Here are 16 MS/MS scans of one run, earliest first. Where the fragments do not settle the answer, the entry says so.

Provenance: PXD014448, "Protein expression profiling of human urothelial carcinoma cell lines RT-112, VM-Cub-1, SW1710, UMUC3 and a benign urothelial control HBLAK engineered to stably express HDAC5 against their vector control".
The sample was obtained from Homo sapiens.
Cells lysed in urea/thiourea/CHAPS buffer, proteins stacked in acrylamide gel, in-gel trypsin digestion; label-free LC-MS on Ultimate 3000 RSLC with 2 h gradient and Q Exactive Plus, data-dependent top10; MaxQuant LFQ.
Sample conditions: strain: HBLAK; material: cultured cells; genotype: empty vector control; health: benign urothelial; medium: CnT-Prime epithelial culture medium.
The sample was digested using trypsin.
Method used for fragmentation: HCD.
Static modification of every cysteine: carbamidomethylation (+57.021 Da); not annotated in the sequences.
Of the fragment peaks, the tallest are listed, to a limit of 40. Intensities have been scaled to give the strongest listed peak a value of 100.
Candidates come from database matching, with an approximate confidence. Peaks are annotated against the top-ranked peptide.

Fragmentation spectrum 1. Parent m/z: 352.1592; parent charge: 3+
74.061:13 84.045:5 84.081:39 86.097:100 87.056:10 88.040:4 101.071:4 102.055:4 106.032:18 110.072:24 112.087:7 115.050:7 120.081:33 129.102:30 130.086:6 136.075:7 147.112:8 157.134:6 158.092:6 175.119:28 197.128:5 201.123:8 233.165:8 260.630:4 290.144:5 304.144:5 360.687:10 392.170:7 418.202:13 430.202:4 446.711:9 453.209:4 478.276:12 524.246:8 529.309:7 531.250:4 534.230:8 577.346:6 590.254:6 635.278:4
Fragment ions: -
Proposed peptide: no reliable match

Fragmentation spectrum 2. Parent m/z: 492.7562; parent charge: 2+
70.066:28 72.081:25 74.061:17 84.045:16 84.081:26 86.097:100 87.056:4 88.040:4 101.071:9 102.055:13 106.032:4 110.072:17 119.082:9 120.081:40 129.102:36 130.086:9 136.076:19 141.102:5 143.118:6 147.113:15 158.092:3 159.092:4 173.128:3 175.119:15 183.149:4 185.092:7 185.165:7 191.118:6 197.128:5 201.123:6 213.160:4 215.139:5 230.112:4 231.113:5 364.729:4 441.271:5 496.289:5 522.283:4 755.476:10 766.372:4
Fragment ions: -
Proposed peptide: unidentified

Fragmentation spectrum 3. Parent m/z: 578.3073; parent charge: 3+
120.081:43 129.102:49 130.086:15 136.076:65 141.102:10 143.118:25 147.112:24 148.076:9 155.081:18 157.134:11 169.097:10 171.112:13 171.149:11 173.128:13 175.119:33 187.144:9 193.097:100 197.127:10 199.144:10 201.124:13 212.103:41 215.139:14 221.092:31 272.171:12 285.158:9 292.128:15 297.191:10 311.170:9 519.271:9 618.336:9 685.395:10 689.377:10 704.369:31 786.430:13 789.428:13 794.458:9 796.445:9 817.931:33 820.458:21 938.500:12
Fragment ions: y1 = 175.119, y2 = 272.171, y14^2+ = 704.369, y16^2+ = 789.428, y17^2+ = 817.931, b2 = 155.081, b3 = 212.103, y5-17^2+ = 285.158, y8-17 = 796.445, immonium Y = 136.076
Proposed peptide: PGGLGSSSLYGLGASRPR selected as M+1 [tentative, 40%] or GYAIGYGIGSPHAQTIK [doubtful, 35%]
Different peptides fit this precursor.

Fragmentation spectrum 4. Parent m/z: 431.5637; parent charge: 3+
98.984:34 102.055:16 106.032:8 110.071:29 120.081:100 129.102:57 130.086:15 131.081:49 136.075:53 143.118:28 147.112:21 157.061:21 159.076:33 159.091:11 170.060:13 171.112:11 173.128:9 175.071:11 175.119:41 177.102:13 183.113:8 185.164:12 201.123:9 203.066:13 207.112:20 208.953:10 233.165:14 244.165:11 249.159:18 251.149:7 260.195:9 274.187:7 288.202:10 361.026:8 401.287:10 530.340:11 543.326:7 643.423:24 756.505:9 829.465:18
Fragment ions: y1 = 175.119, y2 = 288.202, y3 = 401.287, y7 = 829.465, b2 = 159.076, a2 = 131.081, immonium H = 110.071, immonium F = 120.081
Proposed peptide: SAASFGSFHLIR [fairly confident, 90%]

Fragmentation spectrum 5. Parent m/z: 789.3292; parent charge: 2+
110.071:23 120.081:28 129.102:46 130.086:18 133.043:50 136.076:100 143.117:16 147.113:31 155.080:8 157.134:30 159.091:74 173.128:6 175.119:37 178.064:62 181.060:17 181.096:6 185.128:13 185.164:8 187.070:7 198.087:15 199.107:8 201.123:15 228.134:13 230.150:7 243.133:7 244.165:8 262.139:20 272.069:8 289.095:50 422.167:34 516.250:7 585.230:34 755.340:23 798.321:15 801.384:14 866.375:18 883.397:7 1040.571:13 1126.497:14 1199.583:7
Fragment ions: y1 = 147.113, y2 = 262.139, y3 = 422.167, y4 = 585.230, y6 = 755.340, y7 = 883.397, y9 = 1126.497, b2 = 289.095, y1-18 = 129.102, y1-17 = 130.086, y7-17 = 866.375, b2-17 = 272.069, a1 = 133.043, immonium Y = 136.076, immonium W = 159.091
Proposed peptide: CQYGWQGLYCDK [confident, 99%]

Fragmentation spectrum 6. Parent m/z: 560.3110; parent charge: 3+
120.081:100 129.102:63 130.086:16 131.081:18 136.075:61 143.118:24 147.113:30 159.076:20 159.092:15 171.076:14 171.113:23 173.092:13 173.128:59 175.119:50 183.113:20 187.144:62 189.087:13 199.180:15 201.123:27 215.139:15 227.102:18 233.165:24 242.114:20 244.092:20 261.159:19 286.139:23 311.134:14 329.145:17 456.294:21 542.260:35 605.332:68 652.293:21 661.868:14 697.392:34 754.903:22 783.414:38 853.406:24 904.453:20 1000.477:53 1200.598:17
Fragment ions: y1 = 175.119, y4 = 456.294, y10^2+ = 605.332, y11^2+ = 661.868, y12^2+ = 697.392, y13^2+ = 754.903, y14^2+ = 783.414, b2 = 171.113, b3 = 286.139, a2 = 143.118, int(GDA) = 244.092
Proposed peptide: LGDALPEEIREPALR [confident, 99%]

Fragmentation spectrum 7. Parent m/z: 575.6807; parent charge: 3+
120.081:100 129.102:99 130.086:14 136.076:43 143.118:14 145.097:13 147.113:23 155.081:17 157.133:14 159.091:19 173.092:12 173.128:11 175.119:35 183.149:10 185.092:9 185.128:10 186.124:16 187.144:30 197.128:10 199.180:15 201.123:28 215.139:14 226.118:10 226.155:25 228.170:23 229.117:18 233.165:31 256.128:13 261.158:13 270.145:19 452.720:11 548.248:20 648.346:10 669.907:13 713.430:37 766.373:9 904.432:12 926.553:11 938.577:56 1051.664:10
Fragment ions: y1 = 175.119, y7 = 713.430, y9 = 938.577, y10 = 1051.664, y13^2+ = 669.907, b2 = 173.092, b2-18 = 155.081, b3-18 = 256.128, a2 = 145.097
Proposed peptide: ATTITSVLPKPALVASR [fairly confident, 90%]

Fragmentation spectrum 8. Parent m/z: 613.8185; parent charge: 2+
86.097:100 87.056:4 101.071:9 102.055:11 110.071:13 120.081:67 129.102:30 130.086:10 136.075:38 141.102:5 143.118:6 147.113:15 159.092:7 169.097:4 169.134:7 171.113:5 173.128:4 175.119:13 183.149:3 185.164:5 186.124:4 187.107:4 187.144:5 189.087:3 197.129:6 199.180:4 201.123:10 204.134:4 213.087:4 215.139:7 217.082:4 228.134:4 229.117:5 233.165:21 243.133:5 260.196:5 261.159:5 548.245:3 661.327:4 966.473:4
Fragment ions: y1 = 147.113, y2 = 260.196, y8 = 966.473, b2 = 261.159, y1-18 = 129.102, y1-17 = 130.086, a2 = 233.165, int(AV-28) = 143.118, int(AV) = 171.113, int(LE-28) = 215.139, int(LE) = 243.133, immonium L/I = 86.097, immonium E = 102.055, immonium F = 120.081, immonium Y = 136.075
Proposed peptide: FLEEYDAVLK [fairly confident, 90%]

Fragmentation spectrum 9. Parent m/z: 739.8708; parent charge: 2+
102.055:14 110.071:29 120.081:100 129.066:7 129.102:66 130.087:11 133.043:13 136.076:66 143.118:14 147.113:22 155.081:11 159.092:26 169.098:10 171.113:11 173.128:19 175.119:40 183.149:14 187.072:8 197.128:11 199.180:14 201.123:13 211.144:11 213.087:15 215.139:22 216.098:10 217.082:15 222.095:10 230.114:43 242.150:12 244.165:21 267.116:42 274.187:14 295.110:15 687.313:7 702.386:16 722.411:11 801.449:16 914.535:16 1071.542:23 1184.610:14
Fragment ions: y1 = 175.119, y6 = 722.411, y9 = 1071.542, y10 = 1184.610, b2 = 295.110, a2 = 267.116, immonium E = 102.055, immonium Y = 136.076
Proposed peptide: MYLGYEYVTAIR [leaning, 65%]

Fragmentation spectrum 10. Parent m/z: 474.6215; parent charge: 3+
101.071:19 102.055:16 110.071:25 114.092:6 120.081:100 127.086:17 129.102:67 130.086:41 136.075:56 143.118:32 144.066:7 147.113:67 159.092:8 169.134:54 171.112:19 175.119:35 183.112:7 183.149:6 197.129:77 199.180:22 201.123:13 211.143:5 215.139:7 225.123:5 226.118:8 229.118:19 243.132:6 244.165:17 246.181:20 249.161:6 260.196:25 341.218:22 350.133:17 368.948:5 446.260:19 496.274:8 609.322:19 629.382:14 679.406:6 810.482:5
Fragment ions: y1 = 147.113, y2 = 244.165, y3 = 341.218, y3^2+ = 171.112, y6 = 679.406, y1-18 = 129.102, y1-17 = 130.086, a2 = 199.180, immonium Q = 101.071, immonium F = 120.081
Proposed peptide: LLFGIAQPQLPPK [fairly confident, 90%]

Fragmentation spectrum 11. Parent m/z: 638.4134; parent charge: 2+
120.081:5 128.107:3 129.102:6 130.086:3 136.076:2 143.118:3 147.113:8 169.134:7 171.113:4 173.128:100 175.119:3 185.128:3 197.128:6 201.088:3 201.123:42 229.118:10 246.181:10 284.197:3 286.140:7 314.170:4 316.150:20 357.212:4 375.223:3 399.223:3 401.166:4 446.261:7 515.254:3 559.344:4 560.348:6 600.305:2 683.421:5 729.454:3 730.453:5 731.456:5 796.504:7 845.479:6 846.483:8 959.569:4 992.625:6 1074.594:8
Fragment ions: y1 = 175.119, y6 = 683.421, y7 = 796.504, y9 = 992.625, b2 = 171.113, b3 = 284.197, a2 = 143.118
Proposed peptide: GLLPVLGQPIIR [fairly confident, 90%]
Probable co-eluting peptide: SLDLDGIIAEVK (2+), giving y1 = 147.113, b2 = 201.123, y2 = 246.181, b3 = 316.150, y3 = 375.223, y4 = 446.261, y5 = 559.344, y7 = 729.454

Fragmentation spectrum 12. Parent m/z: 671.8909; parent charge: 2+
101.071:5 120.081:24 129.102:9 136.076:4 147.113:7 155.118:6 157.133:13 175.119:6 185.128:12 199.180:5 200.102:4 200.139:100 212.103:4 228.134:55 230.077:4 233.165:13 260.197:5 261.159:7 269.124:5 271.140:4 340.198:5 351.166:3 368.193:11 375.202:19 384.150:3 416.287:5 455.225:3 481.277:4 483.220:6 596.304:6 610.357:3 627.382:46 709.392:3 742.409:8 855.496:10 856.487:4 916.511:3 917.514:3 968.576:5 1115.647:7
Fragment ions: y1 = 175.119, b2 = 200.139, b6 = 627.382, b8 = 855.496, b6-17 = 610.357
Proposed peptide: KALDKALDAIER [fairly confident, 85%]

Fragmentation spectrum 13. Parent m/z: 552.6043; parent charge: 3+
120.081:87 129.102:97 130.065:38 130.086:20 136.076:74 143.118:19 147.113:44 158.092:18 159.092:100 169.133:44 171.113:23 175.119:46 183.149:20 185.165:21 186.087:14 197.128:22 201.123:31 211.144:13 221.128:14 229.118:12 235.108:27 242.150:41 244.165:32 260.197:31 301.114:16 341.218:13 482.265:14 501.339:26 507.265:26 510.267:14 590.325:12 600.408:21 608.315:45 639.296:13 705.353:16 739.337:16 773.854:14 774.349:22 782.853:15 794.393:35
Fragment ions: y1 = 175.119, y4 = 507.265, y5 = 608.315, y6 = 794.393, y1-17 = 158.092, int(DNA) = 301.114, immonium F = 120.081, immonium Y = 136.076, immonium W = 159.092
Proposed peptide: VDNAYWLWTFQGR [fairly confident, 90%]

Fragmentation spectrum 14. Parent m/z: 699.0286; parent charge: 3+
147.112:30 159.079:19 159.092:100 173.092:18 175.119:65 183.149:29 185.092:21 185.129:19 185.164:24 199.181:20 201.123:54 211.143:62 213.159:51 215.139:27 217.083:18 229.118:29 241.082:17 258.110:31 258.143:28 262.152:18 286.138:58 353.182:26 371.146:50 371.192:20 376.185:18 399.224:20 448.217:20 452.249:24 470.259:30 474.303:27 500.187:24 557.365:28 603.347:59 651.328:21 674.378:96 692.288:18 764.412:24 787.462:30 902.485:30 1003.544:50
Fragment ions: y1 = 175.119, y2 = 262.152, y4 = 474.303, y5 = 603.347, y6 = 674.378, y7 = 787.462, y8 = 902.485, y9 = 1003.544, b3 = 286.138, b4 = 399.224, b5 = 470.259, b5-18 = 452.249, a2 = 159.079, a3 = 258.143, int(PS) = 185.092, int(LA) = 185.129, int(VL-28) = 185.164, int(DL-28) = 201.123, int(VL) = 213.159, int(TD) = 217.083, int(DL) = 229.118
Proposed peptide: ADVLAFPSSGFTDLAEIVSR [confident, 99%]

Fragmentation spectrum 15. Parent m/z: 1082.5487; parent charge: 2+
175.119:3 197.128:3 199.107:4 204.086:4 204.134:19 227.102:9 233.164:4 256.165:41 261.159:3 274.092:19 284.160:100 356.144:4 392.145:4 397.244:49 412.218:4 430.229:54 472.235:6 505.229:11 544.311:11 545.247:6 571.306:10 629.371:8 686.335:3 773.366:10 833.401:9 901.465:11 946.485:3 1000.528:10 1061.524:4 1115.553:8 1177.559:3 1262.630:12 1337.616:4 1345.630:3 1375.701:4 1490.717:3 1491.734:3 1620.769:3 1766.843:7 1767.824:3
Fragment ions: -
Proposed peptide: no confident match

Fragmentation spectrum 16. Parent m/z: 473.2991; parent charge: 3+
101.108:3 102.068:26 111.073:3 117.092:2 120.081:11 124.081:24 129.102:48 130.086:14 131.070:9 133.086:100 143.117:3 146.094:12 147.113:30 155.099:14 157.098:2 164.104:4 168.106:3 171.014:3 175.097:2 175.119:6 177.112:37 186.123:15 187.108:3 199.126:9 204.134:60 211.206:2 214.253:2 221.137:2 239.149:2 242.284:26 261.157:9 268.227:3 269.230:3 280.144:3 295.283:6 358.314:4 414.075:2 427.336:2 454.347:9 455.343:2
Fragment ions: -
Proposed peptide: unidentified